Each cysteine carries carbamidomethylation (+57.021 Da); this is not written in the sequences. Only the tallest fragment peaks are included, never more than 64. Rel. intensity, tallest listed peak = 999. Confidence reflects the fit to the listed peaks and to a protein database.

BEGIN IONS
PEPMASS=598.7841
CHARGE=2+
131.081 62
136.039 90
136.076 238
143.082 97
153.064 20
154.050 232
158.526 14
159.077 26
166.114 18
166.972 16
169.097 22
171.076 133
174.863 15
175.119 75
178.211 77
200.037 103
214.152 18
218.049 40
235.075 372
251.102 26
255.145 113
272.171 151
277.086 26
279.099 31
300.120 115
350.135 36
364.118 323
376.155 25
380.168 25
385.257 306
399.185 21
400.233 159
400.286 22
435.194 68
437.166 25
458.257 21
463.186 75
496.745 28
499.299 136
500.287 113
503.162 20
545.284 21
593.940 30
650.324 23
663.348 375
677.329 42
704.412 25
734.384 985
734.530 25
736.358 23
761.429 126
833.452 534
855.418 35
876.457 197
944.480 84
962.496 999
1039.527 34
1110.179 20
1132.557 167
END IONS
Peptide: SM[Oxidation]EVAYDLPR
ID confidence: 99%
PTMs: oxidation on M2
Formula: C51H81N13O18S
Protein match: Proline-, glutamic acid- and leucine-rich protein 1-like isoform X1 (LOC113497688, A0A7E5VXV9)
Position in protein: 764-773
Interpreted peaks: Y immonium (136.076), b2-CH4SO (171.076), y1 (175.119), b2 (235.075), YD-CO internal (251.102), y2-NH3 (255.145), y2 (272.171), M[Oxidation]E internal (277.086), YD internal (279.099), b3-CH4SO (300.120), AYD internal (350.135), b3 (364.118), M[Oxidation]EV internal (376.155), y3 (385.257), b4-CH4SO (399.185), a4 (435.194), b4 (463.186), y4 (500.287), y5 (663.348), y6 (734.384), y7 (833.452), y8-H2O (944.480), y8 (962.496)

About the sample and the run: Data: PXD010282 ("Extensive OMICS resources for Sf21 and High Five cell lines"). The study covers Spodoptera frugiperda and Trichoplusia ni. Sample conditions: strain: High Five; material: cells; extract: tryptic peptides, high pH reversed-phase prefractionated; method: MaxQuant Andromeda peak list, HCD FTMS. Proteins were cut into peptides with trypsin. Peaks come from MaxQuant's processed lists, in which most multiply charged fragments are given as 1+.